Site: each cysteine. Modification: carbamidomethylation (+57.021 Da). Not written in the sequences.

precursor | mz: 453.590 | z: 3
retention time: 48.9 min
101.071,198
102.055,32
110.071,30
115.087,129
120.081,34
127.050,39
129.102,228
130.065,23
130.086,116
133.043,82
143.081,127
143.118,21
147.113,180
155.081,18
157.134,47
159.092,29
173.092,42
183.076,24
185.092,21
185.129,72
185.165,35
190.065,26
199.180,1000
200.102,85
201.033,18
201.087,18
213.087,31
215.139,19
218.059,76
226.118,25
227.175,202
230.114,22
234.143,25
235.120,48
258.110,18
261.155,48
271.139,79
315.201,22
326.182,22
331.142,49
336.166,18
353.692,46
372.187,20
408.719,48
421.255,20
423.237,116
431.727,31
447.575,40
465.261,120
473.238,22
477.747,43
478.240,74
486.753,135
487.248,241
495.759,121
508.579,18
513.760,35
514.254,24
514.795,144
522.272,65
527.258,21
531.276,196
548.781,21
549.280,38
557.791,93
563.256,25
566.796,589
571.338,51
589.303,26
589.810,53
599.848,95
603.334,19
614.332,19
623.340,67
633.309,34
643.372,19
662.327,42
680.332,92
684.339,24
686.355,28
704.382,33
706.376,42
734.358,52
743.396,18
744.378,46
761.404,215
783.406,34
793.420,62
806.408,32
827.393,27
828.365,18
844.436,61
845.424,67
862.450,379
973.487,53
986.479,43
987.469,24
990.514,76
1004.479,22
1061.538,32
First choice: LIAAQTGTRWNK - 0.99
PTMs: none
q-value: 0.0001
Protein match: Ubiquitin-like protein 5 (UBL5, Q9BZL1)
Protein positions: 30-41
Taxon: Homo sapiens
Neutral mass: 1357.748 Da
Residues whose order the peaks leave open: R9-W10
Peak identities: 147.113 [y1], 261.155 [y2], 603.334 [y4], 704.382 [y5], 761.404 [y6], 862.450 [y7], 431.727 [y7++], 990.514 [y8], 495.759 [y8++], 1061.538 [y9], 531.276 [y9++], 566.796 [y10++], 623.340 [y11++], 227.175 [b2], 129.102 [y1-H2O], 130.086 [y1-NH3], 743.396 [y6-H2O], 744.378 [y6-NH3], 844.436 [y7-H2O], 845.424 [y7-NH3], 973.487 [y8-NH3], 486.753 [y8-H2O++], 487.248 [y8-NH3++], 522.272 [y9-H2O++], 557.791 [y10-H2O++], 614.332 [y11-H2O++], 199.180 [a2], 115.087 [int AA-CO], 143.081 [int AA], 157.134 [int IA-CO], 185.129 [int IA], 200.102 [int AQ], 230.114 [int QT], 271.139 [int AAQ], 372.187 [int AAQT], 101.071 [imm Q], 159.092 [imm W]
Likely interfering peptide: M(ox)LTINPAK, charge 2, m/z 452.25; its peaks: 315.201 [y3], 589.303 [b5], 643.372 [y6], 686.355 [b6]

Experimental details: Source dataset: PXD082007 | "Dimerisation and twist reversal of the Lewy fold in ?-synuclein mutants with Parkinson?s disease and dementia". The sample material stems from Homo sapiens. The sample: material: brain; extract: sarkosyl-insoluble fraction; method: label-free LC-MS/MS, Q Exactive Plus. Proteins were subjected to digestion with trypsin. MS/MS fragmentation: HCD.